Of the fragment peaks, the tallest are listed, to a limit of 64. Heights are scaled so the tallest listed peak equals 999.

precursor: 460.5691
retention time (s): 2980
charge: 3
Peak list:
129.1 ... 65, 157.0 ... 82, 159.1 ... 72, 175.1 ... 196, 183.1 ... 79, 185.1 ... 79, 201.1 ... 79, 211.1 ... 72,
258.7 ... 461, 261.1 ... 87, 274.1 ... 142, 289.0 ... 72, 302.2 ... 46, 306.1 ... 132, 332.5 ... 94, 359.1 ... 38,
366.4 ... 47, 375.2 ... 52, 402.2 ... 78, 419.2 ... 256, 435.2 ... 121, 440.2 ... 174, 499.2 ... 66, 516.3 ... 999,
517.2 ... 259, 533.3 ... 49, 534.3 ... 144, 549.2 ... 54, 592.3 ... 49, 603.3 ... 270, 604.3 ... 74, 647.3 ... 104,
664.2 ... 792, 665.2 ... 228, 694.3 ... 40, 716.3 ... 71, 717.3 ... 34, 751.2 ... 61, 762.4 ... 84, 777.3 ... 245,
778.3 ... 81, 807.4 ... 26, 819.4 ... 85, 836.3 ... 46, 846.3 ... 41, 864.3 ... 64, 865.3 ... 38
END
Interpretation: MRNFDLSPLMR
Conf.: confident
Alternative assignments: -
PTMs: none; Intensity explained: 69%; Order not fixed by the main ion series: M1-F4
Assignments: y1 = 175.1, y2 = 306.1, y3 = 419.2, y4 = 516.3, y4^2 = 258.7, y5^2 = 302.2, y6 = 716.3, b4 = 549.2, b5 = 664.2, b5^2 = 332.5, b6 = 777.3, b7 = 864.3, y1-18 = 157.0, y4-17 = 499.2, b7-18 = 846.3, y5 or b10^2 = 603.3, y4+i = 517.2, b5+i = 665.2, y6+i = 717.3, b6+i = 778.3, b7+i = 865.3

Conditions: The proteins underwent trypsin digestion. Instrument and fragmentation method: Orbitrap Fusion, HCD. Fragment tolerance: 0.5 m/z.